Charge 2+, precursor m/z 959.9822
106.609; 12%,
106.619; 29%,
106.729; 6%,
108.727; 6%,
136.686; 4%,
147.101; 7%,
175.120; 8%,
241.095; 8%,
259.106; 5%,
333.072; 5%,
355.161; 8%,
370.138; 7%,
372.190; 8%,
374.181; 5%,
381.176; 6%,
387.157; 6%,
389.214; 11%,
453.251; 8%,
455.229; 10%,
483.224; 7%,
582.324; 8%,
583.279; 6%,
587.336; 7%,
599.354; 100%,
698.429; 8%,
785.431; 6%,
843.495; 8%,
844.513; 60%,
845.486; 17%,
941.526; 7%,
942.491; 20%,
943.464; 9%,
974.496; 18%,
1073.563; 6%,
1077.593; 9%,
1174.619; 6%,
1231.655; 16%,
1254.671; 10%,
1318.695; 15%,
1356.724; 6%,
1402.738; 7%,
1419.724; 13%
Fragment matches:
mz,ion
389.214,y3
599.354,y5
698.429,y6
974.496,y8
1073.563,y9
1174.619,y10
1231.655,y11
1419.724,y13
259.106,b3
387.157,b5
372.190,y3-NH3
582.324,y5-NH3
1254.671,y12-CH4SO
241.095,b3-H2O
370.138,b5-NH3
483.224,b6-NH3
583.279,b7-H2O
453.251,PINQ internal
Peptide: GNSAGLTSGTVEM(+15.99)VPINQK
Estimated probability: 99%
Modifications: oxidation on M13 | Formula: C79H135N23O30S | Precursor error: +1.7 ppm | Protein: ATP-dependent RNA helicase SUV3, mitochondrial (SUV3, P32580) | Residues: 299-317 | Species: Saccharomyces cerevisiae | Precursor neutral mass: 1917.950 Da | Residues the ladder does not order: G1-S3, A4-G5, T7-S8, E12-M13, P15-I16, N17-K19

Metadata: The sample was prepared from Saccharomyces cerevisiae. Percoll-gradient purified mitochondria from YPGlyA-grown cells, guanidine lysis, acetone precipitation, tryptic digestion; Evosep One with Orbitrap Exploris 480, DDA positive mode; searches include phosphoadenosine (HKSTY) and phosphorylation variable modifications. Conditions of this sample: material: mitochondria; genotype: fmp40 deletion; method: Orbitrap Exploris 480, DDA positive mode. Protein cleavage by trypsin. Fragmentation used: HCD.